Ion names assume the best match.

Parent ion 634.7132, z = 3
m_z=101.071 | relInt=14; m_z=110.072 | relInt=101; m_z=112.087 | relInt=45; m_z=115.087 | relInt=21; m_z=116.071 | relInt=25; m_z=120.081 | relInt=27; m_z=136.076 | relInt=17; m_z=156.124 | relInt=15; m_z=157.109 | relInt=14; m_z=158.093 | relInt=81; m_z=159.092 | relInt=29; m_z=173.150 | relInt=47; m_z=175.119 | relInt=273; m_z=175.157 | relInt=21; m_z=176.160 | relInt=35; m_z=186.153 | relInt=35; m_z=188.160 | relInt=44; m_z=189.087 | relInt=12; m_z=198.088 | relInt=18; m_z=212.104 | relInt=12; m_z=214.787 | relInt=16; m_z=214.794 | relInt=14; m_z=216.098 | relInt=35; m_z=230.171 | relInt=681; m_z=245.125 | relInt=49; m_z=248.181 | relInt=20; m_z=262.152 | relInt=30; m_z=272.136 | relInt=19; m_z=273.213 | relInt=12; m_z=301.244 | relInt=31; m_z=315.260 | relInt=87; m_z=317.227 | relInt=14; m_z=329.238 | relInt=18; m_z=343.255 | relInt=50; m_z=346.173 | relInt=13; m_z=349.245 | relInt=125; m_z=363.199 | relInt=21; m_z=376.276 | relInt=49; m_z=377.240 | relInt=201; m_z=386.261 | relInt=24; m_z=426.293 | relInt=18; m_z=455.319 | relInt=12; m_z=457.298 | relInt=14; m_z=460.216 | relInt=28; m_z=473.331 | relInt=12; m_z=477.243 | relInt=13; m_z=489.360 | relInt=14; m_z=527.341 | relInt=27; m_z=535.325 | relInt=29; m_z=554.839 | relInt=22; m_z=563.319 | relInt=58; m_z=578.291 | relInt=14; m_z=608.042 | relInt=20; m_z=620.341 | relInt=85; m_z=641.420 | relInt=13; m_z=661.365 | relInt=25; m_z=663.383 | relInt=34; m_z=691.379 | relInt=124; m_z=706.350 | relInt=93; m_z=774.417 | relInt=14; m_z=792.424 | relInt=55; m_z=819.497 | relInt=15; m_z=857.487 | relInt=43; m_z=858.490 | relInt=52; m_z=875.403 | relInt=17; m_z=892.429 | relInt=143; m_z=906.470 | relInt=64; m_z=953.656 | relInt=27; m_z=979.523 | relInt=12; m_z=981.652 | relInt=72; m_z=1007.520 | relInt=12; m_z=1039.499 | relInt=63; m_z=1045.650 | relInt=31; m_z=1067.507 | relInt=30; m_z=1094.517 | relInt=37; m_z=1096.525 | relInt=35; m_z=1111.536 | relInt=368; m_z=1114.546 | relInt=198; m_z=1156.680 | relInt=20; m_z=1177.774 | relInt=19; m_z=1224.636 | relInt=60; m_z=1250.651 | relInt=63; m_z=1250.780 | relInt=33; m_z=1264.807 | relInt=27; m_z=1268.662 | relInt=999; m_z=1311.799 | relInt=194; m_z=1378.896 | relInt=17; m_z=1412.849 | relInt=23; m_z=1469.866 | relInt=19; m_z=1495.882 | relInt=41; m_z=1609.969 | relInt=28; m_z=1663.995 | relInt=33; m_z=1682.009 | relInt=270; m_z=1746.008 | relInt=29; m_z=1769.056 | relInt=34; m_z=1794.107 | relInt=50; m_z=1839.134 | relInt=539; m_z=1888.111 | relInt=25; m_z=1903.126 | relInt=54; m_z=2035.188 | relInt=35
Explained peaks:
- 112.087: imm(R-NH3)
- 157.109: y1-H2O
- 158.093: y1-NH3
- 175.119: y1
- 230.171: intact tag
- 272.136: y2-NH3
- 315.260: a1
- 343.255: b1
- 426.293: b2-CH4SO
- 527.341: b3-CH4SO
- 661.365: y6
- 857.487: y8
- 981.652: b5-CH4SO
- 1045.650: b5
- 1177.774: b7-CH4SO
- 1264.807: b8-CH4SO
- 1311.799: y10
- 1412.849: y11
- 1495.882: y12-CH4SO
Best candidate: [+229.1629]-LM[+15.9949]TPK[+229.1629]PVSIATNR
Posterior probability: 0.90
Modified residues: a TMT 6/10/11-plex tag on the N-terminus, oxidation on M2 and a TMT 6/10/11-plex tag on K5
Chemical formula: C78[13C]8H150N20[15N]2O23S
Theoretical neutral mass: 1901.1174 Da
Precursor mass error: +0.2 ppm
Intensity explained: 25%
Backbone bonds with an ion: 6 of 12
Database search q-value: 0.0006
Taxon: Homo sapiens
Measured neutral mass: 1901.118 Da

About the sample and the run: Derived from Homo sapiens. Conditions of this sample: strain: iPSC line with NKX2-1 GFP and SFTPC tdTomato reporters; material: iPSC-derived alveolar epithelial type 2 cells; genotype: doxycycline-inducible KRAS G12D in AAVS1; extract: whole proteome; tmt mix: doxycycline vs vehicle. For digestion, trypsin was used. Which instrument? Q Exactive HF-X. Multiply charged fragments may be listed at their singly charged m/z, since the data were charge-deconvoluted.